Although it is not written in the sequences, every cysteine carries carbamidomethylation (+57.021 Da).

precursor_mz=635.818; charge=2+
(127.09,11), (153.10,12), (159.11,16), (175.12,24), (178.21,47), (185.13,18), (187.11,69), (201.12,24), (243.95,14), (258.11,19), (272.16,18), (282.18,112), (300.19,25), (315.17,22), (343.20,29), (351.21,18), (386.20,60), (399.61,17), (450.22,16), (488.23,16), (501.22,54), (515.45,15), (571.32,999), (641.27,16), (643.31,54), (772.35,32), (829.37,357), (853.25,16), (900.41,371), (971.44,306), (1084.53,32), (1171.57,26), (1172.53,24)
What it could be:
#1 VSLAAGEAADAAN[Ammonia-loss]K - fair
Measured neutral mass: 1269.621 Da
Peak identities: 159.11 = a2, 185.13 = internal LA, 187.11 = b2, 201.12 = internal SL, 258.11 = internal AGE, 272.16 = internal SLA, 282.18 = b3-H2O, 300.19 = b3, 315.17 = y3, 343.20 = internal SLAA, 386.20 = y4, 501.22 = y5, 643.31 = y7, 772.35 = y8, 829.37 = y9, 900.41 = y10, 971.44 = y11, 1084.53 = y12, 1171.57 = y13

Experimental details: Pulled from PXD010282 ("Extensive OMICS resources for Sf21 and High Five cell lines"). Species in the dataset: Spodoptera frugiperda and Trichoplusia ni. Sample conditions: strain: High Five; material: cells; extract: tryptic peptides, high pH reversed-phase prefractionated; method: MaxQuant Andromeda peak list, HCD FTMS. Digestion of the proteins employed trypsin. Peaks come from MaxQuant's processed lists, in which most multiply charged fragments are given as 1+.